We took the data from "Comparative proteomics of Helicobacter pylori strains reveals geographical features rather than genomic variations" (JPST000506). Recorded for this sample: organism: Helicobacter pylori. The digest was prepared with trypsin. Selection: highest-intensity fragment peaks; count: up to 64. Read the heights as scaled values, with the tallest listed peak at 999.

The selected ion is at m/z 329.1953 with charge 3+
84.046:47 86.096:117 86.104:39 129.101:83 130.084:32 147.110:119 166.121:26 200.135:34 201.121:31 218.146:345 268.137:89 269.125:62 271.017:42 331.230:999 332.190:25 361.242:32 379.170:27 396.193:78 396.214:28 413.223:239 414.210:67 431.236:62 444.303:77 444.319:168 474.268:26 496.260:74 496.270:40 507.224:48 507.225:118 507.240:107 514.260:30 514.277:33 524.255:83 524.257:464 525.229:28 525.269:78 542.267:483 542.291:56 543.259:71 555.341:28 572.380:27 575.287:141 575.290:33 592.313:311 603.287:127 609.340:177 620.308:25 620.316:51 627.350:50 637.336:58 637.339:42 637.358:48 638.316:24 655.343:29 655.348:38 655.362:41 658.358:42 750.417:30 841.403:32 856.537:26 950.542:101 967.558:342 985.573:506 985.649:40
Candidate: ERQQILAK
Estimated confidence: very strong
Modifications: none | Bond coverage: 5 of 7 | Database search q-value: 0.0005 | Neutral mass: 984.564 Da | Stretches of unproven order: R2-Q3, A7-K8
Matched peaks:
84.046 47 none
86.096 117 imm L/I
86.104 39 none
129.101 83 y1-H2O
130.084 32 none
147.110 119 none
166.121 26 y3++
200.135 34 none
201.121 31 y2-NH3
218.146 345 y2
268.137 89 b2-H2O
269.125 62 b2-NH3
271.017 42 none
331.230 999 y3
332.190 25 none
361.242 32 none
379.170 27 none
396.193 78 b3-H2O
396.214 28 none
413.223 239 internal RQQ
414.210 67 b3
431.236 62 none
444.303 77 none
444.319 168 y4
474.268 26 none
496.260 74 none
496.270 40 none
507.224 48 none
507.225 118 none
507.240 107 none
514.260 30 none
514.277 33 a4
524.255 83 none
524.257 464 b4-H2O
525.229 28 none
525.269 78 none
542.267 483 b4
542.291 56 none
543.259 71 none
555.341 28 y5-NH3
572.380 27 y5
575.287 141 none
575.290 33 none
592.313 311 none
603.287 127 none
609.340 177 none
620.308 25 none
620.316 51 none
627.350 50 none
637.336 58 none
637.339 42 b5-H2O
637.358 48 none
638.316 24 b5-NH3
655.343 29 none
655.348 38 b5
655.362 41 none
658.358 42 none
750.417 30 b6-H2O
841.403 32 none
856.537 26 y7
950.542 101 none
967.558 342 none
985.573 506 parent
985.649 40 none